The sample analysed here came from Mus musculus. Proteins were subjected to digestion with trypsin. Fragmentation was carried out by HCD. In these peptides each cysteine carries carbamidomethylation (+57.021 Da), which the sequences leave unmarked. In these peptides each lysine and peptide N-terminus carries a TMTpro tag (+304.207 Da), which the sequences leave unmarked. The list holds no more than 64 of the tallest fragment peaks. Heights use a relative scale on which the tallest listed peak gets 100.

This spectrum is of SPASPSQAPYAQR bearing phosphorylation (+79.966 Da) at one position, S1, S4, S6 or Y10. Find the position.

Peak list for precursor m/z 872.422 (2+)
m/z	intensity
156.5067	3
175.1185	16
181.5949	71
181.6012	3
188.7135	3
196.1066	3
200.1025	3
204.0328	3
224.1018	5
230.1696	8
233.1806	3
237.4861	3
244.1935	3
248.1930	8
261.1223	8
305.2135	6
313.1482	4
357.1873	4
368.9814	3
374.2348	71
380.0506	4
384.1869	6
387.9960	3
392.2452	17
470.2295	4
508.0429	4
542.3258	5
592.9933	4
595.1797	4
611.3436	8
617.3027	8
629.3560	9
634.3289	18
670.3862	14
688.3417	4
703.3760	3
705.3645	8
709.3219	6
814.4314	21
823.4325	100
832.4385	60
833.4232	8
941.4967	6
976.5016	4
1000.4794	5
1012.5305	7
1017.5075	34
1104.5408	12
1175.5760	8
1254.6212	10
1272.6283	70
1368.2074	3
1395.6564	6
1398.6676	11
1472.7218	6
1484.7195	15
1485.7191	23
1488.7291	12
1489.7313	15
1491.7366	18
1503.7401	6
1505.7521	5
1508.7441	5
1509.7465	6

The modification must be on S1, not on S4, to fit y10 at 1104.5408, y11 at 1175.5760 and y12 at 1272.6283. Modification at S1 explains y9 at 1017.5075, y10 at 1104.5408 and y12 at 1272.6283; modification at S6 does not. The observation of y5 at 634.3289, y9 at 1017.5075 and y12 at 1272.6283 is consistent with S1 and inconsistent with Y10. The site is S1: S(+79.97)PASPSQAPYAQR.

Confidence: very strong, 99%
Assigned peaks: prec-H3PO4^2+ at 823.4325 | y12 at 1272.6283 | y9 at 1017.5075 | y5 at 634.3289 | y1 at 175.1185 | y10 at 1104.5408 | y12-H2O at 1254.6212 | b4-H3PO4 at 629.3560 | y6 at 705.3645 | y5-NH3 at 617.3027 | y7 at 833.4232 | int. PY at 261.1223 | y11 at 1175.5760 | b8-H3PO4 at 1012.5305 | int. PSQA at 384.1869 | whole tag at 305.2135 | b4-H2O at 709.3219 | b7-H3PO4 at 941.4967 | b3-H3PO4 at 542.3258 | y9-NH3 at 1000.4794 | y6-NH3 at 688.3417 | y3-NH3 at 357.1873 | int. PSQ at 313.1482 | int. QA at 200.1025